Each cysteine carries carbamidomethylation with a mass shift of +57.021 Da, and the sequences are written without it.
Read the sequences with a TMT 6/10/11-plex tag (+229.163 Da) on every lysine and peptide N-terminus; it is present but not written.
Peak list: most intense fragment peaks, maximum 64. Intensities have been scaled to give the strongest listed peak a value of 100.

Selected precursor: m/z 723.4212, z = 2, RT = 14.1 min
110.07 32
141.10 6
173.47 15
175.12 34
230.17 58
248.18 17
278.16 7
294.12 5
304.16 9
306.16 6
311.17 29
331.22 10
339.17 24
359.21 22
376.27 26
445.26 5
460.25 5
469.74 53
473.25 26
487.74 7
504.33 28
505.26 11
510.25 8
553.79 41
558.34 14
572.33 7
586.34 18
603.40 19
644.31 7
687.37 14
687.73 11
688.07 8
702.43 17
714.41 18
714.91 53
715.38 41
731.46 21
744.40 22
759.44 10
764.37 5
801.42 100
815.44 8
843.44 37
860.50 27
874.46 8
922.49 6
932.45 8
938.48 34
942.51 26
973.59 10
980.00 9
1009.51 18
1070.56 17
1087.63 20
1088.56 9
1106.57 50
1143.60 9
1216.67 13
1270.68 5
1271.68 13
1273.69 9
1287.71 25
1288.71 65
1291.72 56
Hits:
  ENIEQVQK, high, 99%
Modified residues: only the fixed ones; Molecular formula: C57[13C]8H110N14[15N]2O20; Share of listed intensity explained: 37%; Bonds covered: 7 of 7; From protein: D-lactate dehydrogenase (cytochrome) (CTHT_0012930, G0S1A7); Position in protein: 290-297; Protein's organism: Chaetomium thermophilum; Observed mass: 1444.828 Da; Residues the ladder does not order: none
Identified fragments: 230.17 = whole tag, 331.22 = a1, 359.21 = b1, 376.27 = y1, 445.26 = a2, 473.25 = b2, 504.33 = y2, 558.34 = a3, 586.34 = b3, 603.40 = y3, 714.41 = precursor-H2O^2, 714.91 = precursor-NH3^2, 715.38 = b4, 731.46 = y4, 815.44 = a5, 843.44 = b5, 860.50 = y5, 942.51 = b6, 973.59 = y6, 1070.56 = b7, 1087.63 = y7

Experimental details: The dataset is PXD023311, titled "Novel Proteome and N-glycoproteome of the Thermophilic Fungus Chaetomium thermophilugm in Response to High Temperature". Sample origin: Thermochaetoides thermophila. Sample details: strain: CGMCC 3.17990; material: mycelium; medium: CCM medium; time: 3 days growth; temperature: 30, 50 and 55 °C mixed in one TMT set; fraction: 8. The proteins underwent trypsin digestion. The spectra come from Q Exactive Plus, and fragmentation was by HCD.